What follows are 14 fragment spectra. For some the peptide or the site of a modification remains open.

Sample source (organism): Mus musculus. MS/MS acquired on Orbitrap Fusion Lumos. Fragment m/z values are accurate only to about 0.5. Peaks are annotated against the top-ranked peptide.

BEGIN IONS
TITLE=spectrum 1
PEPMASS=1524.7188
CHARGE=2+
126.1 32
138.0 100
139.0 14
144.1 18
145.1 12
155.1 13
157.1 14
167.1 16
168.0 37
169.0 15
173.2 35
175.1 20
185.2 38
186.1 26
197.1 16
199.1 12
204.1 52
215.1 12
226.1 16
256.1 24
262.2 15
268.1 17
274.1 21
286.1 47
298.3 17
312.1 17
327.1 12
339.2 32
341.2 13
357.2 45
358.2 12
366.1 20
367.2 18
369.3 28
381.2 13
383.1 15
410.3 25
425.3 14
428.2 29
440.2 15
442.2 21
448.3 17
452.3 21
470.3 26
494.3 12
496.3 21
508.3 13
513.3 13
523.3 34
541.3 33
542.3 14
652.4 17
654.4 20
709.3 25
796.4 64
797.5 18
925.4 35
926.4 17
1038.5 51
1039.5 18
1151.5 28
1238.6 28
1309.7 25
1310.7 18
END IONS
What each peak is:
y1: 175.1
y2: 262.2
y4: 448.3
y6: 652.4
y7: 709.3
y8: 796.4
y9: 925.4
y10: 1038.5
y11: 1151.5
y12: 1238.6
y13: 1309.7
b2: 173.2
b3: 286.1
b4: 357.2
b5: 470.3
b6: 541.3
b7: 654.4
y1-H2O: 157.1
b2-H2O: 155.1
b3-H2O: 268.1
b4-H2O: 339.2
b5-H2O: 452.3
b6-H2O: 523.3
a5: 442.2
a6: 513.3
b4 M+1: 358.2
b6 M+1: 542.3
y8 M+1: 797.5
y9 M+1: 926.4
y10 M+1: 1039.5
y13 M+1: 1310.7
Sequence: TALALAITDSELS[+79.9663]DEEASILESGGFSVSR, 40%; alternatively TALALAITDS[+79.9663]ELSDEEASILESGGFSVSR, 30%; alternatively TALALAIT[+79.9663]DSELSDEEASILESGGFSVSR, 25%
The fragments leave the site open.

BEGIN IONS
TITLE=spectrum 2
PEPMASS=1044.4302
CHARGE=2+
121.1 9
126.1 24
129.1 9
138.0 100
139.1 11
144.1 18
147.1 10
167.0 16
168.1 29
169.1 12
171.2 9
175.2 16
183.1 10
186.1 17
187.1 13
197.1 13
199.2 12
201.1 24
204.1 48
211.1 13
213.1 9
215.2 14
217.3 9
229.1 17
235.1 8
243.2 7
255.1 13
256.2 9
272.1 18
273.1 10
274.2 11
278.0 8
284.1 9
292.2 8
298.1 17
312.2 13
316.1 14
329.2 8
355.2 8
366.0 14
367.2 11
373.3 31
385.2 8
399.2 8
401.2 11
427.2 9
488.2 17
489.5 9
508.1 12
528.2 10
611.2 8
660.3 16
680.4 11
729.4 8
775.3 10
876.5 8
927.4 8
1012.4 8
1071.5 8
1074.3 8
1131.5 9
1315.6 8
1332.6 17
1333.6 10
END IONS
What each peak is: nothing assigned
Sequence: not identified

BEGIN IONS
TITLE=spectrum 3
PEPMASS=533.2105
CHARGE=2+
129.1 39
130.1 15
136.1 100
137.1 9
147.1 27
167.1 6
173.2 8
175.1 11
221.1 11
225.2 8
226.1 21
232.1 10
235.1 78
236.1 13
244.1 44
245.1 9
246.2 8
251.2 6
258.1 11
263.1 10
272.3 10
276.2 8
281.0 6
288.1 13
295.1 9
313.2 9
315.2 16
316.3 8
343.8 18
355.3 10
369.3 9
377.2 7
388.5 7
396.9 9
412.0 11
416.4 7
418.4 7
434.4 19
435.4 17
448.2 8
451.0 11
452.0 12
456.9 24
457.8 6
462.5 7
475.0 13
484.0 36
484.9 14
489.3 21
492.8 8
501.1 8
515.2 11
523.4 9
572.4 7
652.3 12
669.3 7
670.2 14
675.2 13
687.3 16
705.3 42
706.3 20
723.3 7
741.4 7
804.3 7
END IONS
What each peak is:
y1: 147.1
y2: 276.2
y3: 377.2
y4: 434.4
b2: 263.1
y1-H2O: 129.1
y2-H2O: 258.1
y4-H2O: 416.4
y7-H3PO4: 705.3
y8-H3PO4: 804.3
b3-H2O: 412.0
a2: 235.1
p-H3PO4^2: 484.0
y7-H3PO4 M+1: 706.3
Sequence: YVS[+79.9663]SDGTEK, 60%; alternatively YVSS[+79.9663]DGTEK, 35%
The fragments leave the site open.

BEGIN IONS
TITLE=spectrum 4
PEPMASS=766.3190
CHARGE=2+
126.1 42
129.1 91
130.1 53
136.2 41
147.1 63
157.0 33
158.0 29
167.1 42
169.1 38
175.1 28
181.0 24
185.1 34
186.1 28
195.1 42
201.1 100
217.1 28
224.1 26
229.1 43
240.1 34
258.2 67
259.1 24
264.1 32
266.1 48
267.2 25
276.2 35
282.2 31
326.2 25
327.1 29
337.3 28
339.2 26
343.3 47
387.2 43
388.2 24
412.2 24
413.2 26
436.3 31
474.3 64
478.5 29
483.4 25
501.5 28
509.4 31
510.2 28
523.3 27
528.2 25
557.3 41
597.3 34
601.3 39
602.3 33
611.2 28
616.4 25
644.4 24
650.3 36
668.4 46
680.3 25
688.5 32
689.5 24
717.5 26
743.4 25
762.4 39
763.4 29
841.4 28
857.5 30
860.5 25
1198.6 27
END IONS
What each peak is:
y1: 147.1
y2: 276.2
y4: 474.3
y7: 841.4
y8^2: 478.5
b2: 229.1
b3: 343.3
y1-H2O: 129.1
y5-H3PO4: 557.3
y7-H3PO4: 743.4
y7-H2O^2: 412.2
y8-H3PO4: 857.5
b3-NH3: 326.2
a2: 201.1
p-H3PO4^2: 717.5
imm. Y: 136.2
Sequence: DINAYNGET[+79.9663]PTEK, 99%

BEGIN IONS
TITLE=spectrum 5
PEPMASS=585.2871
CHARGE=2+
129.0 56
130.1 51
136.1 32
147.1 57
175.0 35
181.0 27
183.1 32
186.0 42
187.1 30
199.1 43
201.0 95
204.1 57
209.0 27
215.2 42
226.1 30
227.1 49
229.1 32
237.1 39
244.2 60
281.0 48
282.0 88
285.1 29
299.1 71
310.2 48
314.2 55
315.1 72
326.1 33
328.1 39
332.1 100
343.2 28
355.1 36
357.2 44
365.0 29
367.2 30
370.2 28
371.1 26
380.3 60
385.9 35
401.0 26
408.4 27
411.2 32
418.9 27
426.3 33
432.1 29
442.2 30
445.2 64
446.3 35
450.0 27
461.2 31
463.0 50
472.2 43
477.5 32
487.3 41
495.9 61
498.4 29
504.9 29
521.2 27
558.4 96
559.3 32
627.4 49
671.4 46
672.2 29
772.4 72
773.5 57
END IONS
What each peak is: nothing assigned
Sequence: no reliable match

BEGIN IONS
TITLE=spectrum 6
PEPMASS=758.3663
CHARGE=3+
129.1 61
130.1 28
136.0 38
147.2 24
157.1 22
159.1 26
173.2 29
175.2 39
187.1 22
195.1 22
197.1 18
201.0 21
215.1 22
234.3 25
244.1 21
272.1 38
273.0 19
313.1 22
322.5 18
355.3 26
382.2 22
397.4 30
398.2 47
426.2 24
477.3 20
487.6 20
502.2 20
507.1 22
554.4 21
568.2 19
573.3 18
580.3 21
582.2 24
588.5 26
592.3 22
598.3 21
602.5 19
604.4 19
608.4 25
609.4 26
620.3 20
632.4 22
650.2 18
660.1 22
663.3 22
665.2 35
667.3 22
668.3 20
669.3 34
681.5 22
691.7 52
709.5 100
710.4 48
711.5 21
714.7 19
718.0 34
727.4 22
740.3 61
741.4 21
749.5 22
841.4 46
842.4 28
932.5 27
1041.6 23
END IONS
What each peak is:
y1: 147.2
y2: 234.3
y3: 397.4
y5: 582.2
y6: 669.3
y7: 740.3
y8: 841.4
y10: 1041.6
b3: 398.2
b5: 608.4
b6: 709.5
b6^2: 355.3
y1-H2O: 129.1
b9-H3PO4: 932.5
a6: 681.5
imm. Y: 136.0
b6 M+1: 710.4
y7 M+1: 741.4
y8 M+1: 842.4
Sequence: LQRPLTPGS[+79.9663]SDSLTASANYSK, 45%; alternatively LQRPLTPGSS[+79.9663]DSLTASANYSK, 35%; alternatively LQRPLTPGSSDS[+79.9663]LTASANYSK, 10%; alternatively LQRPLT[+79.9663]PGSSDSLTASANYSK, 5%
The fragments leave the site open.

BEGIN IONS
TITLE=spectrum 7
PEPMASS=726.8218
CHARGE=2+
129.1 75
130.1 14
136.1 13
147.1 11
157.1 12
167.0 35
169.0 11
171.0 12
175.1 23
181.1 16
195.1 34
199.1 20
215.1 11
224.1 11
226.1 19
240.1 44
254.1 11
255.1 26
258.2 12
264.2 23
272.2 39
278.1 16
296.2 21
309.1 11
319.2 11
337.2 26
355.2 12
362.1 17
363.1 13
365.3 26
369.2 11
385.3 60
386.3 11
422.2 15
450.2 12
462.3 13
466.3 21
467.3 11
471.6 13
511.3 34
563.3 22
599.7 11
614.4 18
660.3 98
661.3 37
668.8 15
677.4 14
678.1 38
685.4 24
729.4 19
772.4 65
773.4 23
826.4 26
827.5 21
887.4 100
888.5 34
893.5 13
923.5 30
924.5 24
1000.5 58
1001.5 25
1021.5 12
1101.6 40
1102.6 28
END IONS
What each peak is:
y1: 175.1
y2: 272.2
y3: 385.3
y5: 614.4
y6: 685.4
y7: 772.4
y8: 887.4
y9: 1000.5
y10: 1101.6
b2: 255.1
b2-H3PO4: 157.1
b4-H3PO4: 355.2
b3-H3PO4 or y2-H2O: 254.1
p-H3PO4^2: 678.1
y3 M+1: 386.3
y7 M+1: 773.4
y8 M+1: 888.5
y9 M+1: 1001.5
y10 M+1: 1102.6
Sequence: SS[+79.9663]PTLDSANDLPR, 75%; alternatively S[+79.9663]SPTLDSANDLPR, 20%
The fragments leave the site open.

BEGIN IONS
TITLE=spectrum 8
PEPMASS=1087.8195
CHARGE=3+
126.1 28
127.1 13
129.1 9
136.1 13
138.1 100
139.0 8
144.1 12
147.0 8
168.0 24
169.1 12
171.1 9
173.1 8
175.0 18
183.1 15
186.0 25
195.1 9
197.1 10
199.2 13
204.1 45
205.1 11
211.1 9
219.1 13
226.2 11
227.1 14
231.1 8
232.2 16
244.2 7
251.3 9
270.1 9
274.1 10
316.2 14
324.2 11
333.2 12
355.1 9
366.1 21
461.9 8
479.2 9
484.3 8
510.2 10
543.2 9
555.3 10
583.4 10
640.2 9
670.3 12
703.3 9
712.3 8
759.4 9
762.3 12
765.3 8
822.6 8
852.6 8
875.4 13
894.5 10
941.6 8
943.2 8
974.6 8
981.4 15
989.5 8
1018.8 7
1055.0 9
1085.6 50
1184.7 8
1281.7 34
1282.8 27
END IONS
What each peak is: nothing assigned
Sequence: none found

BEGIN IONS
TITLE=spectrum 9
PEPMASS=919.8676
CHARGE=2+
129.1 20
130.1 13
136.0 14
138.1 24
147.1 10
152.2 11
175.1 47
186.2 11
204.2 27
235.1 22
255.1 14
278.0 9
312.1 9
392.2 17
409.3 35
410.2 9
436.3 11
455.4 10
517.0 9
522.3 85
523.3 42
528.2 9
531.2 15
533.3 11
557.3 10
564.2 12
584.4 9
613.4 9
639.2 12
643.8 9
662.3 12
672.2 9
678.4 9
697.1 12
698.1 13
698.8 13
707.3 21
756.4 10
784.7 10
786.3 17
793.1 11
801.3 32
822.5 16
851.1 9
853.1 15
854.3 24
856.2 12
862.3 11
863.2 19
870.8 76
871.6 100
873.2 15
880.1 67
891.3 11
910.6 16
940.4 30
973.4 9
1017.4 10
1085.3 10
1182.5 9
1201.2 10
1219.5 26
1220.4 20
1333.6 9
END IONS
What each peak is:
y1: 175.1
y3: 409.3
y4: 522.3
y8: 940.4
y9^2: 528.2
y12^2: 678.4
b7: 697.1
y3-NH3: 392.2
b9-H3PO4: 801.3
b11-H3PO4: 1017.4
b13-H3PO4: 1219.5
y2 or b3: 312.1
p-H3PO4^2: 870.8
y3 M+1: 410.2
b13-H3PO4 M+1: 1220.4
Sequence: GSS[+79.9663]DGRGSDSESDLPHR, 40%; alternatively GSSDGRGS[+79.9663]DSESDLPHR, 25%; alternatively GS[+79.9663]SDGRGSDSESDLPHR, 25%; alternatively GSSDGRGSDS[+79.9663]ESDLPHR, 5%
The fragments leave the site open.

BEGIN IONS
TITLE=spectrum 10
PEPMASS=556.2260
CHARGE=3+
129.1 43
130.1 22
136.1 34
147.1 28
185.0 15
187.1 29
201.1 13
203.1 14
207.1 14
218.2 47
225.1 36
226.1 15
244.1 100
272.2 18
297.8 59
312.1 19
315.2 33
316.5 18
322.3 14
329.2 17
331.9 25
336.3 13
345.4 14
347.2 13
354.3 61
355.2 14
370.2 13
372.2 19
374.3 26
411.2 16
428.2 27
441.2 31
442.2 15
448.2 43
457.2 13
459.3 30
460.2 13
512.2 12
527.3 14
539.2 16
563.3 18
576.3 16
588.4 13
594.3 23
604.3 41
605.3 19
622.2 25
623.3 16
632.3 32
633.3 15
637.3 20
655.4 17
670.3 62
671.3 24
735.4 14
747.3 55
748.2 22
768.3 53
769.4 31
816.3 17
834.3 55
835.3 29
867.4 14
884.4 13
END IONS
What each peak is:
y1: 147.1
y2: 218.2
y3: 347.2
y4: 448.2
y5: 563.3
b3: 372.2
b4: 459.3
b5: 622.2
b6: 735.4
y1-H2O: 129.1
y2-NH3: 201.1
y3-H2O: 329.2
y6-H3PO4: 632.3
y7-H3PO4^2: 374.3
b4-H2O: 441.2
b5-H2O: 604.3
a2: 207.1
a5: 594.3
imm. Y: 136.1
b5-H2O M+1: 605.3
y6-H3PO4 M+1: 633.3
Sequence: FSHSYLSDS[+79.9663]DTEAK, 90%; alternatively FSHSYLS[+79.9663]DSDTEAK, 5%
The fragments leave the site open.

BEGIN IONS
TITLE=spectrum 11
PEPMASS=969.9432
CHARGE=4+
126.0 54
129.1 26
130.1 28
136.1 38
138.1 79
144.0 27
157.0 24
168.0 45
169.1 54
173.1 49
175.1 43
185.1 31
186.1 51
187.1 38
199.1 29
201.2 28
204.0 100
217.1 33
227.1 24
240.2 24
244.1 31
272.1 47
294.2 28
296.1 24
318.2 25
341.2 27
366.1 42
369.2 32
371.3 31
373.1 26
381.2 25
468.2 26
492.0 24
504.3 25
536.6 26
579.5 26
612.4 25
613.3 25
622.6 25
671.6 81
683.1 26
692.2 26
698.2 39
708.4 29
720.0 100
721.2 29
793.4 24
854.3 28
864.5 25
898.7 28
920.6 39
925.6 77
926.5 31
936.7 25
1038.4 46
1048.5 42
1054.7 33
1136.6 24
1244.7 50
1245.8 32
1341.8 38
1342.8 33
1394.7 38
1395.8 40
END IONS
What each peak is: nothing assigned
Sequence: not identified

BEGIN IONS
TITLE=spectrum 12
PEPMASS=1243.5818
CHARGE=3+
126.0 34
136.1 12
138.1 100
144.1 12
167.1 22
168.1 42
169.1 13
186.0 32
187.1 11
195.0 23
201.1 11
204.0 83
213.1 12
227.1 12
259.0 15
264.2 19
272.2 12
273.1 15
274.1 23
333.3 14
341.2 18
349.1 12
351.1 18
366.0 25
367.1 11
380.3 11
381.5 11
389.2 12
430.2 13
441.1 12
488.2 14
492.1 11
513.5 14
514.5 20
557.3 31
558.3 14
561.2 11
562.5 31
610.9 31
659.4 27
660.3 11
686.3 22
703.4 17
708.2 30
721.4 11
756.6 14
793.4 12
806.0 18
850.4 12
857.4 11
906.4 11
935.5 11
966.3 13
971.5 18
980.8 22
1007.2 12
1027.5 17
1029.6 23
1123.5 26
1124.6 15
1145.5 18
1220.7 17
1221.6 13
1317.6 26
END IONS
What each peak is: nothing assigned
Sequence: unknown

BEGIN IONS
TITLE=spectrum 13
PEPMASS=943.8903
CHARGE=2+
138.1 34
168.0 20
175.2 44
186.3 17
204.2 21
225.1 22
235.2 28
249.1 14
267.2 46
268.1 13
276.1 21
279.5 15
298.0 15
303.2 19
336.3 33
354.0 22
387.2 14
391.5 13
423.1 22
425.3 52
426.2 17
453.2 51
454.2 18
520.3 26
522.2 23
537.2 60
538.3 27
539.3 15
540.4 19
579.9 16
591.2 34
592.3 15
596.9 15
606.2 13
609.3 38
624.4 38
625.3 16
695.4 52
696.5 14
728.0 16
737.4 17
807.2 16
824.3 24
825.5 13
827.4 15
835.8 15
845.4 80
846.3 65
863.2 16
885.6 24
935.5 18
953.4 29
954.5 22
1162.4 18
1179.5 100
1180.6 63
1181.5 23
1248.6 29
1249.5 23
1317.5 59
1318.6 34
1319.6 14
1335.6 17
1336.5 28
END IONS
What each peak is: nothing assigned
Sequence: no reliable match

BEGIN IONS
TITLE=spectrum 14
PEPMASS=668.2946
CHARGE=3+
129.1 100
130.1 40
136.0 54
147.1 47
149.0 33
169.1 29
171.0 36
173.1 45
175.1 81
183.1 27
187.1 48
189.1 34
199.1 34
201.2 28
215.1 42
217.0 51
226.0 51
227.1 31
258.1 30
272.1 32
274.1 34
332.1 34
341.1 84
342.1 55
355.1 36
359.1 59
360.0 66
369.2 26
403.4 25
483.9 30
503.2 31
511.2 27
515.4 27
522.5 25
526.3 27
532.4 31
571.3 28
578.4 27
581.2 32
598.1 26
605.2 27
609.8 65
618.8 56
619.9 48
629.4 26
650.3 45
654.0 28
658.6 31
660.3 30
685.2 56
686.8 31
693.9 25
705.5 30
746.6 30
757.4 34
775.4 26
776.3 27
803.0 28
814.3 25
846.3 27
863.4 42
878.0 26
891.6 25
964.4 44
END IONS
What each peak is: nothing assigned
Sequence: unidentified